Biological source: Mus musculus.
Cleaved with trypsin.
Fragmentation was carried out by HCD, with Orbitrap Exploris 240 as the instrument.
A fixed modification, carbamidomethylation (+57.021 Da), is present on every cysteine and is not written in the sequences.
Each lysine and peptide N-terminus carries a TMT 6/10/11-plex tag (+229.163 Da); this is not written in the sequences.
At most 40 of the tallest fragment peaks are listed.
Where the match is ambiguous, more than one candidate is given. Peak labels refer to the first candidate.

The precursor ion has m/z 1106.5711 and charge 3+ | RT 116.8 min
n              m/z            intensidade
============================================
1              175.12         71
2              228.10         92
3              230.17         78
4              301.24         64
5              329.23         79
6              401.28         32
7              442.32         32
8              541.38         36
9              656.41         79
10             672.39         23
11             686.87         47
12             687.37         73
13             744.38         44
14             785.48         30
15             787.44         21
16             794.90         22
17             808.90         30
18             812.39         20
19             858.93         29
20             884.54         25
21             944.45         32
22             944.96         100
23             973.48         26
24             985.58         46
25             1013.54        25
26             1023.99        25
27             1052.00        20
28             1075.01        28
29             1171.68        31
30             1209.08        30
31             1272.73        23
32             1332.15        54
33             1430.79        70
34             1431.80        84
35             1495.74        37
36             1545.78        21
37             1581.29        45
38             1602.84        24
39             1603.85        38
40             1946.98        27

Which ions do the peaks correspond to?
175.12: y1 +R
401.28: y3 +LL
672.39: y6 +AAE
785.48: y7 +L
884.54: y8 +V
985.58: y9 +T
1171.68: y11 +SV
1272.73: y12 +T
1430.79: y14 +GT
1602.84: y16 +GD
329.23: b1 +V
442.32: b2 +L
541.38: b3 +V
656.41: b4 +D
787.44: b5 +M
686.87: b10^2
744.38: b11^2 +D
808.90: b12^2 +E
944.45: b15^2 +VGD
1013.54: b7-17
1209.08: b21-17^2
301.24: a1
230.17: whole tag
687.37: b10^2 13C
1431.80: y14 13C
1603.85: y16 13C

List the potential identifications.
VLVDMSRVQDDEVGDGTTSVTVLAAELLR
Certainty: 0.99

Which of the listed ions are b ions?
b1, b2, b3, b4, b5, b10, b11, b12 and b15.

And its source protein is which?
T-complex protein 1 subunit beta (Cct2, P80314), residues 83 to 111.

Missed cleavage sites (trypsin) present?
Count: 1. Location: after R7.

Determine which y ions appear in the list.
y1, y3, y6, y7, y8, y9, y11, y12, y14 and y16.